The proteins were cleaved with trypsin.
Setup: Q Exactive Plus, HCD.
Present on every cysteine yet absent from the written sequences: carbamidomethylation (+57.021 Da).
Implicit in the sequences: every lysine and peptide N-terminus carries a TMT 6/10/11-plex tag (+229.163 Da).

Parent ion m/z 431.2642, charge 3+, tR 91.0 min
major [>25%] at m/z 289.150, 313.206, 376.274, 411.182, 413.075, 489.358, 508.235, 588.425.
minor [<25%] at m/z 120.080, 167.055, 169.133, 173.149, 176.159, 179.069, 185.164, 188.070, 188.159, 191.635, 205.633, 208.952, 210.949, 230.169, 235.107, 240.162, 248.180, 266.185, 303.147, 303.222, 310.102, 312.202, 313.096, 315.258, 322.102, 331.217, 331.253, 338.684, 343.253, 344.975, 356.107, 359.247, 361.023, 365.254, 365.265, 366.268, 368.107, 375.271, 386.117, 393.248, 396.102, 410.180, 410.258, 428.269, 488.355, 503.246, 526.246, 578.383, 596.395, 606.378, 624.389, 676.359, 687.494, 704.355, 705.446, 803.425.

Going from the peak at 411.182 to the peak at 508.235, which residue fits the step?
The distance between the peaks is 97.053, which fits the residue mass of proline (P), 97.053.

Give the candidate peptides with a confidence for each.
- T[+79.9663]PPVVIK 99%

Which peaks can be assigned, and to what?
230.169 = tag ion; 359.247 = y1-NH3; 376.274 = y1; 393.248 = int. PPVV; 410.258 = b2-H3PO4; 411.182 = b1; 489.358 = y2; 508.235 = b2; 588.425 = y3; 606.378 = b4-H3PO4; 676.359 = a4; 687.494 = y4; 704.355 = b4; 705.446 = b5-H3PO4; 803.425 = b5